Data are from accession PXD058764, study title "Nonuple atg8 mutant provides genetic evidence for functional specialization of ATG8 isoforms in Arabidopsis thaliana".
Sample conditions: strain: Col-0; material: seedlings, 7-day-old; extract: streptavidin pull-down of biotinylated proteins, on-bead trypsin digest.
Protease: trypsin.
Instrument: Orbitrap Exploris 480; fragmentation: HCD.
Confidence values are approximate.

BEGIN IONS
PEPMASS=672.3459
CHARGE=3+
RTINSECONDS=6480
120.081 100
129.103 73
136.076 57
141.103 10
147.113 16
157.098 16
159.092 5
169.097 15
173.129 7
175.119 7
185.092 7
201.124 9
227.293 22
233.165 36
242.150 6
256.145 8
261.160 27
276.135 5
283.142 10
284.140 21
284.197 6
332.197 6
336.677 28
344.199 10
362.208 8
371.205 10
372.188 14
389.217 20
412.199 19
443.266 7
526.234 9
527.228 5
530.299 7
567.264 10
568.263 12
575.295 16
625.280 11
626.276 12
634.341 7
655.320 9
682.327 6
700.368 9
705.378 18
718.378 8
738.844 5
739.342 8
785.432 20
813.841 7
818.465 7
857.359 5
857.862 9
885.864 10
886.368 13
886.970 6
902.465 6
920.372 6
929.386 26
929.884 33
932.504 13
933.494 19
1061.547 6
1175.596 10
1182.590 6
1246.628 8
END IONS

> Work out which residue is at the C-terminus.
K, that is, lysine.

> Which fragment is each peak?
- 147.113: y1 +K
- 389.217: y3 +QN
- 575.295: y4 +W
- 336.677: y5^2 +P
- 785.432: y6 +L
- 932.504: y7 +F
- 1182.590: y9 +SY
- 261.160: b2 +IF
- 362.208: b3 +T
- 129.103: y1-H2O
- 371.205: y3-H2O
- 372.188: y3-NH3
- 655.320: y5-NH3
- 344.199: b3-H2O
- 443.266: b4-H2O
- 530.299: b5-H2O
- 718.378: b7-H2O
- 902.465: b9-H2O
- 233.165: a2
- 157.098: internal-SP-CO
- 173.129: internal-TV-CO
- 185.092: internal-SP
- 201.124: internal-TV
- 256.145: internal-PW-CO
- 284.140: internal-PW
- 412.199: internal-PWQ
- 120.081: immonium F
- 136.076: immonium Y
- 159.092: immonium W

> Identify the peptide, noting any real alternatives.
IFTVSTSPSYFLPWQNK [high, 99%]

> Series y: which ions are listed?
y1, y3, y4, y5, y6, y7 and y9.